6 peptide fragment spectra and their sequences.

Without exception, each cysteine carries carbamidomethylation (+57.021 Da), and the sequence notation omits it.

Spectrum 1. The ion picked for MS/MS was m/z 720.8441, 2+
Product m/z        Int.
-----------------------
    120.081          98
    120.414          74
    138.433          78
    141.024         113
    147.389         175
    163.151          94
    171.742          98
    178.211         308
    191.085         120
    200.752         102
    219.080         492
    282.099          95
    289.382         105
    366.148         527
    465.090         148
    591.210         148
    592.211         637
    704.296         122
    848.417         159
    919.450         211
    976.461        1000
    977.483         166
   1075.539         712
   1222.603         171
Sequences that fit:
- M(ox)AFVGATGESDALR, probability 90%
Modified residues: oxidation on M1 | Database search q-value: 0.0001
Ion assignments: {"1075.539": "y(11)", "366.148": "b(3)", "219.080": "b(2)", "919.450": "y(9)", "1222.603": "y(12)", "848.417": "y(8)", "191.085": "a(2)", "120.081": "immonium F"}

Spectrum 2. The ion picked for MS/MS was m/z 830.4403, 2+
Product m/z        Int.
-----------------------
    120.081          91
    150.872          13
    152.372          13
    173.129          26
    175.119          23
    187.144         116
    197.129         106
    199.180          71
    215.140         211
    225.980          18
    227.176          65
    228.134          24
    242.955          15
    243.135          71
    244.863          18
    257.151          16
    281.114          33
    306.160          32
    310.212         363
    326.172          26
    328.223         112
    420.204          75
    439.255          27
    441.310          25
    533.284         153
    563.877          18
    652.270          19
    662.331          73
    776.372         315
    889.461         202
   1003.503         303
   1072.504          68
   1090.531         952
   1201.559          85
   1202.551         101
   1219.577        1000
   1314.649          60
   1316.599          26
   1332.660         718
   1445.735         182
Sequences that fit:
- LTILESNLNELNMR, probability 99%
Modified residues: none | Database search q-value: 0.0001 | Source protein: Structural maintenance of chromosomes protein 5 (LOC113499235, A0A7E5W5D6)
Ion assignments: {"1219.577": "y(10)", "1090.531": "y(9)", "1332.660": "y(11)", "310.212": "b(3)-H2O", "776.372": "y(6)", "1003.503": "y(8)", "215.140": "b(2)", "889.461": "y(7)", "1445.735": "y(12)", "533.284": "y(4)", "187.144": "a(2)", "328.223": "b(3)", "197.129": "b(2)-H2O", "1202.551": "y(10)-NH3", "1201.559": "y(10)-H2O", "420.204": "y(3)", "662.331": "y(5)", "243.135": "int. LE", "199.180": "int. IL-CO", "227.176": "int. IL", "1314.649": "y(11)-H2O", "306.160": "y(2)", "441.310": "b(4)", "228.134": "int. NL", "175.119": "y(1)"}

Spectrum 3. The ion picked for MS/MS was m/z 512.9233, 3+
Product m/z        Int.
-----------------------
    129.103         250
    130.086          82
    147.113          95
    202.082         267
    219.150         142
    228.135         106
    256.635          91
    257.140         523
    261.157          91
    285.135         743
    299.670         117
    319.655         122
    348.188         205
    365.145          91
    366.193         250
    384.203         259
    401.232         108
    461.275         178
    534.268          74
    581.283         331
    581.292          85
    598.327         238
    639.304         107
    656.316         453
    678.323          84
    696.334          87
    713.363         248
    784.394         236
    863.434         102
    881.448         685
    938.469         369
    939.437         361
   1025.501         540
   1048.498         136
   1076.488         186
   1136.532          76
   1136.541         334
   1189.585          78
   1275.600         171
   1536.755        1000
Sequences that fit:
- HFVQSGPADHLSNK, probability 99%
Modified residues: none | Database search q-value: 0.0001 | Source protein: Prostamide/prostaglandin F synthase (LOC113507591, A0A7E5X1E3)
Ion assignments: {"1536.755": "parent", "285.135": "b(2)", "881.448": "y(8)", "1025.501": "y(10)", "257.140": "a(2)", "656.316": "b(6)", "938.469": "y(9)", "939.437": "b(9)", "581.283": "b(5)-H2O", "202.082": "int. SN", "384.203": "b(3)", "366.193": "b(3)-H2O", "129.103": "y(1)-H2O", "713.363": "y(6)", "598.327": "y(5)", "784.394": "y(7)", "348.188": "y(3)", "1076.488": "b(10)", "461.275": "y(4)", "1048.498": "a(10)", "319.655": "b(6)-H2O++", "299.670": "y(5)++", "228.135": "int. VQ", "863.434": "y(8)-H2O", "147.113": "y(1)", "256.635": "b(4)++", "261.157": "y(2)", "696.334": "y(6)-NH3", "130.086": "y(1)-NH3", "1189.585": "b(11)", "1136.532": "y(11)-NH3", "534.268": "int. PADHL"}

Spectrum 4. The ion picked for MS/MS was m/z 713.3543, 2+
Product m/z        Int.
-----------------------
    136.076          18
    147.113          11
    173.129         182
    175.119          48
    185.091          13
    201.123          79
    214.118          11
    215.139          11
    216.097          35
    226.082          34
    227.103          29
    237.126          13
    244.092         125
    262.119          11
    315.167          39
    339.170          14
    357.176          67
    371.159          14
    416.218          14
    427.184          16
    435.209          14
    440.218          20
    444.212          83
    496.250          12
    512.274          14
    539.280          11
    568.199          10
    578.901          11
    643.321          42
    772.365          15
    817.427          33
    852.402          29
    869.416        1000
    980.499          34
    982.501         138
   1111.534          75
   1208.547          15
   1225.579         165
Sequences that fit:
- TVNELPEFSAYR, probability 99%
Modified residues: none | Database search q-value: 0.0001 | Source protein: Uncharacterized protein LOC113503648 (LOC113503648, A0A7E5WMA8)
Ion assignments: {"869.416": "y(7)", "173.129": "a(2)", "1225.579": "y(10)", "982.501": "y(8)", "244.092": "int. NE", "444.212": "b(4)", "201.123": "b(2)", "1111.534": "y(9)", "357.176": "int. NEL", "175.119": "y(1)", "643.321": "y(5)", "315.167": "b(3)", "216.097": "int. NE-CO", "226.082": "int. NE-H2O", "227.103": "int. PE", "852.402": "y(7)-NH3", "136.076": "immonium Y", "427.184": "b(4)-NH3", "772.365": "y(6)", "1208.547": "y(10)-NH3", "435.209": "y(7)++", "496.250": "y(4)", "539.280": "b(5)-H2O", "214.118": "int. VN"}

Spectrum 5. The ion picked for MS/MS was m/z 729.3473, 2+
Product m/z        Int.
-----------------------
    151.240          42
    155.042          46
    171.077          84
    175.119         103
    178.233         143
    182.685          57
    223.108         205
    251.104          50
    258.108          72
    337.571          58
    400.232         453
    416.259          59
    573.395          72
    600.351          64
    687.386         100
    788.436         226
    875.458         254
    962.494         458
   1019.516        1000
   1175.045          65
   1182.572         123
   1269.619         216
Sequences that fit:
- TSSYGSSTSSLPQR, probability 99%
Modified residues: none | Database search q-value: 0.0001 | Source protein: Echinoderm microtubule-associated protein-like 2 isoform X1 (LOC113495774, A0A7E5VQQ3)
Ion assignments: {"1019.516": "y(10)", "962.494": "y(9)", "400.232": "y(3)", "875.458": "y(8)", "788.436": "y(7)", "1269.619": "y(12)", "223.108": "int. SY-CO", "1182.572": "y(11)", "175.119": "y(1)", "687.386": "y(6)", "171.077": "b(2)-H2O", "258.108": "b(3)-H2O", "600.351": "y(5)", "251.104": "int. SY"}

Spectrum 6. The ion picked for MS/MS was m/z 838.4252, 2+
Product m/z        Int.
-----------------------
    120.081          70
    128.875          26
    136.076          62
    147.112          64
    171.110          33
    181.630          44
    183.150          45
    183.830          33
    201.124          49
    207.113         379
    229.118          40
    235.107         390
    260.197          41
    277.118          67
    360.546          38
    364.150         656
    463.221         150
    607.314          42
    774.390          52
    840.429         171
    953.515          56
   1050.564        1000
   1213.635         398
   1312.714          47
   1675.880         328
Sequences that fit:
- SFEVYPIGSSAMFLK, probability 99%
Modified residues: none | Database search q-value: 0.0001 | Source protein: Hemolin (LOC113502124, A0A7E5WF33)
Ion assignments: {"1050.564": "y(10)", "364.150": "b(3)", "1213.635": "y(11)", "235.107": "b(2)", "207.113": "a(2)", "840.429": "y(8)", "463.221": "b(4)", "120.081": "immonium F", "277.118": "int. FE", "147.112": "y(1)", "136.076": "immonium Y", "953.515": "y(9)", "201.124": "int. EV-CO", "1312.714": "y(12)", "607.314": "y(11)++", "260.197": "y(2)", "229.118": "int. EV"}

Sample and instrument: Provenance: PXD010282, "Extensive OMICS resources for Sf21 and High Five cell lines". Species in the dataset: Spodoptera frugiperda and Trichoplusia ni. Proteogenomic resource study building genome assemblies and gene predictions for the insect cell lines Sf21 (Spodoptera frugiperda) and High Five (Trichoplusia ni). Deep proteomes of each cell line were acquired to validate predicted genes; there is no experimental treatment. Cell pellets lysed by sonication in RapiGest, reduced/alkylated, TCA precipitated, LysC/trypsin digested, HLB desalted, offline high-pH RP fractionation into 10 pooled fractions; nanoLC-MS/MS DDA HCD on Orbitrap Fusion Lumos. Proteins were digested with trypsin. Note that fragments of known charge are reported as if singly charged.